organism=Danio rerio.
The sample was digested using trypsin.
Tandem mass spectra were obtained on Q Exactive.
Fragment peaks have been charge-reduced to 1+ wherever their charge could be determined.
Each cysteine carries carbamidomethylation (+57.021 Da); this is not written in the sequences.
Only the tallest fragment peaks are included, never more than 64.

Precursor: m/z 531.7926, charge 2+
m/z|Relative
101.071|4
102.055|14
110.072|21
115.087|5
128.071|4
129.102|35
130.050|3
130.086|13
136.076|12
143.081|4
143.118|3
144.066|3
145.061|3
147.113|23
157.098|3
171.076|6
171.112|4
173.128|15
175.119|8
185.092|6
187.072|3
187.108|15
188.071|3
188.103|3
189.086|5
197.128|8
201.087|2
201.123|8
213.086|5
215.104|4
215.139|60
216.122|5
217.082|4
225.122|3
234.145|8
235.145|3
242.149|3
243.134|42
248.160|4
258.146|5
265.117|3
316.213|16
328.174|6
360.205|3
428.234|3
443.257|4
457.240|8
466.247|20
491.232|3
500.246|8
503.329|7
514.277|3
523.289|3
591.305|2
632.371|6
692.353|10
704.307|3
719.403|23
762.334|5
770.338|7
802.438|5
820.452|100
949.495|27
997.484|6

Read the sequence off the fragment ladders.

With a charge of 2+, the precursor at m/z 531.7926 amounts to 1061.571 Da as a neutral molecule.

Reading from the C-terminal end, the y series starts at water plus a proton (19.018):
y1 147.113: +128.095 = K
y? 503.329: +356.216 = unidentified residues
y? 632.371: +129.042 = E
y? 719.403: +87.032 = S
y? 820.452: +101.049 = T
y? 949.495: +129.043 = E
Final y -> MH+: 113.08 = L/I

Partial sequence: LETSE(356.216 Da)K. Leu and Ile weigh the same, so both are written L.

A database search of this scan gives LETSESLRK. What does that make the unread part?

SLR accounts for the 356.216 gap (calc. 356.217).
Calculated mass 1061.572 Da; observed 1061.571 Da.

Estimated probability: 99%
Assignments: 820.452 [y(7)]; 215.139 [a(2)]; 243.134 [b(2)]; 129.102 [y(1)-18]; 949.495 [y(8)]; 147.113 [y(1)]; 719.403 [y(6)]; 466.247 [y(8)-18^2]; 173.128 [internal SL-28]; 102.055 [Imm-E]; 130.086 [y(1)-17]; 201.123 [internal SL]; 503.329 [y(4)]; 632.371 [y(5)]; 171.076 [internal TS-18]; 802.438 [y(7)-18]; 189.086 [internal TS]; 217.082 [internal SE]; 225.122 [b(2)-18]; 360.205 [y(6)^2]